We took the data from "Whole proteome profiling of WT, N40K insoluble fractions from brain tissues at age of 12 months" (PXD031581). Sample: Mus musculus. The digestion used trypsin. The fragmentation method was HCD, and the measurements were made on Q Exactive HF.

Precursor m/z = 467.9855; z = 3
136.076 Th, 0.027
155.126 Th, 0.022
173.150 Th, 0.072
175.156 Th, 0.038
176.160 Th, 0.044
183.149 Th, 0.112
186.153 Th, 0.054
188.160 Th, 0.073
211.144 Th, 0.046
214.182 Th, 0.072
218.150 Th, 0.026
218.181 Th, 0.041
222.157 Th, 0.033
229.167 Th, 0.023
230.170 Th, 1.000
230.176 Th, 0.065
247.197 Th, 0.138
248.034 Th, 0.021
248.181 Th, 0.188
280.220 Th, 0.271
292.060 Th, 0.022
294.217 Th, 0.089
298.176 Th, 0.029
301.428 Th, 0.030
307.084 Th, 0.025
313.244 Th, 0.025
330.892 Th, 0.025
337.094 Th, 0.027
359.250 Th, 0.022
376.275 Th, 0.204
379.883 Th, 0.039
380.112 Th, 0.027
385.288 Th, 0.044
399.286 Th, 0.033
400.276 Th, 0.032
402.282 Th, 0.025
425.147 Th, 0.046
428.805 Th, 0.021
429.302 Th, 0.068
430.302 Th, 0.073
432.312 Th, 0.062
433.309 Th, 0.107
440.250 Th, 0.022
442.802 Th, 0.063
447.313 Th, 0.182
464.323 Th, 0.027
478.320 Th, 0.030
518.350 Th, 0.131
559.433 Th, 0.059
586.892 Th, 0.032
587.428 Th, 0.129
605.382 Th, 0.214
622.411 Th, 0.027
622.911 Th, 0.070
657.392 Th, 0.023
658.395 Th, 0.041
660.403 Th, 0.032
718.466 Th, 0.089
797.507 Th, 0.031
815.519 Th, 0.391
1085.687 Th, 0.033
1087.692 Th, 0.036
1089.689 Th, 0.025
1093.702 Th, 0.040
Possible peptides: {"[TMT6plex]-K[TMT6plex]PLSAAK[TMT6plex]": 0.99}
Precursor mass error: +1.6 ppm; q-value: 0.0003; Precursor neutral mass: 1400.935 Da
Assigned peaks: y1 at 376.275 | y2 at 447.313 | y3 at 518.350 | y4 at 605.382 | y5 at 718.466 | y6 at 815.519 | b1 at 587.428 | b1++ at 294.217 | b3++ at 399.286 | b4++ at 442.802 | b5++ at 478.320 | y1-NH3 at 359.250 | y2-H2O at 429.302 | y6-H2O at 797.507 | a1 at 559.433 | int. PLS at 298.176 | int. PLSAA at 440.250 | cleaved tag at 230.170